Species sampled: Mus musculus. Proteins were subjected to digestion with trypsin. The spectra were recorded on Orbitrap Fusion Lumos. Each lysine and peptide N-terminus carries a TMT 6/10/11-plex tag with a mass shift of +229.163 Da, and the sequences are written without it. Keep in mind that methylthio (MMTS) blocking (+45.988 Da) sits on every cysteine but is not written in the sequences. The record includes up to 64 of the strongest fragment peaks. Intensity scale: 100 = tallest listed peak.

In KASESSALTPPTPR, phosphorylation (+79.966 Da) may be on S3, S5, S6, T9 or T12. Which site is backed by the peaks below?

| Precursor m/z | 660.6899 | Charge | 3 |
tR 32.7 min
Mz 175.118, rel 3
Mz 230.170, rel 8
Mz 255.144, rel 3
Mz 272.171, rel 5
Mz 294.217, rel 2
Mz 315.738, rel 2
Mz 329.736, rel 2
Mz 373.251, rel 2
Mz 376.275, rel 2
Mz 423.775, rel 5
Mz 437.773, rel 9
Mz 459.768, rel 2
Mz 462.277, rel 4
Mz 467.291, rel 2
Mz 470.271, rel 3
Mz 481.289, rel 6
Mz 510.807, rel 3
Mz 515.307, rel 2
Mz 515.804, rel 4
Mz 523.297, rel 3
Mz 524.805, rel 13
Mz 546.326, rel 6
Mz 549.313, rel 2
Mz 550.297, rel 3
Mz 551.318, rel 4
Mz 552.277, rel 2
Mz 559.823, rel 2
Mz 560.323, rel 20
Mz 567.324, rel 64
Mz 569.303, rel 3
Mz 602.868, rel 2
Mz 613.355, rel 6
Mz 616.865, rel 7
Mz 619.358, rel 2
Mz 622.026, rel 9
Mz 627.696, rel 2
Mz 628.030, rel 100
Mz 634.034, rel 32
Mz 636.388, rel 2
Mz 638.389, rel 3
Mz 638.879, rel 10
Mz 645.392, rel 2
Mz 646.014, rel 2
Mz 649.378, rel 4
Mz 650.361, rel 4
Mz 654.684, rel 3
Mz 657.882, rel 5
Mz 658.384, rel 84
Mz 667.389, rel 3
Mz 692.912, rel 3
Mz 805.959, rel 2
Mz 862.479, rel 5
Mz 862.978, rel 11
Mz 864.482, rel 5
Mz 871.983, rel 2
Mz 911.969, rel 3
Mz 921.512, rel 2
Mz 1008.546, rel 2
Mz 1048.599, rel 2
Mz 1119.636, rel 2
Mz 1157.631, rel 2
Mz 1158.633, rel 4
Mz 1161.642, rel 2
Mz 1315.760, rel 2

The location is T9: KASESSALT(+79.97)PPTPR. Compatible with b6^2+ at 524.805, b7^2+ at 560.323 and b8^2+ at 616.865: T9. Not compatible: S6. ion(s): y4 at 470.271 and y5 at 567.324 | fits: T9 | does not fit: T12. T9 accounts for b6^2+ at 524.805, b7^2+ at 560.323 and b8^2+ at 616.865, which S5 cannot do.

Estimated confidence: 99%
Peak identities: 175.118 [y1]; 230.170 [cleaved tag]; 255.144 [y2-NH3]; 272.171 [y2]; 294.217 [b1^2+]; 329.736 [b2^2+]; 373.251 [b3^2+]; 437.773 [b4^2+]; 470.271 [y4]; 481.289 [b5^2+]; 515.804 [b6-H2O^2+]; 524.805 [b6^2+]; 549.313 [y5-H2O]; 550.297 [y5-NH3]; 551.318 [b7-H2O^2+]; 560.323 [b7^2+]; 567.324 [y5]; 569.303 [y11-H3PO4^2+]; 616.865 [b8^2+]; 628.030 [prec-H3PO4^3+]; 650.361 [y6-H3PO4]; 654.684 [prec-H2O^3+]; 658.384 [b9-H3PO4^2+]; 805.959 [b12-H3PO4^2+]; 921.512 [y9-H3PO4]; 1008.546 [y10-H3PO4]; 1048.599 [b6]; 1119.636 [b7]; 1315.760 [b9-H3PO4]